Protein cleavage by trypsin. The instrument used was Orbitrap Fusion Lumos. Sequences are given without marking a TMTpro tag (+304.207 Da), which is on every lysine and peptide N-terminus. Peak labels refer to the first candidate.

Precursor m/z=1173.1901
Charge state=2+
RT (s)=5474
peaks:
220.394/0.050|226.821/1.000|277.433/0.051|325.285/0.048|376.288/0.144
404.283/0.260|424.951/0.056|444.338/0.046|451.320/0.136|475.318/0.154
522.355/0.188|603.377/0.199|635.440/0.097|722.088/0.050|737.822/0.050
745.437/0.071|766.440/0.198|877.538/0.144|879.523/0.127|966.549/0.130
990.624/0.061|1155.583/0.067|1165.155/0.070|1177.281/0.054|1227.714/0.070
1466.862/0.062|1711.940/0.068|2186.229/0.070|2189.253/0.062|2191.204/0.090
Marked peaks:
mz,ion
376.288,a(1)
404.283,b(1)
451.320,y(1)
475.318,b(2)
522.355,y(2)
603.377,b(3)
635.440,y(3)
766.440,b(4)
877.538,y(5)
879.523,b(5)
966.549,b(6)
990.624,y(6)
1466.862,y(10)
Call: VAQYISFLELNQIAK
Match probability: 0.99
Other candidates: none found
Modifications: only the fixed ones
Molecular formula: C97[13C]14H179N21[15N]4O29
Theoretical neutral mass: 2344.3652 Da
Precursor mass error: +0.2 ppm
Bond coverage: 11 of 14
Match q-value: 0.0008
Observed mass: 2344.366 Da
Order not shown by the fragments: F7-E9, N11-Q12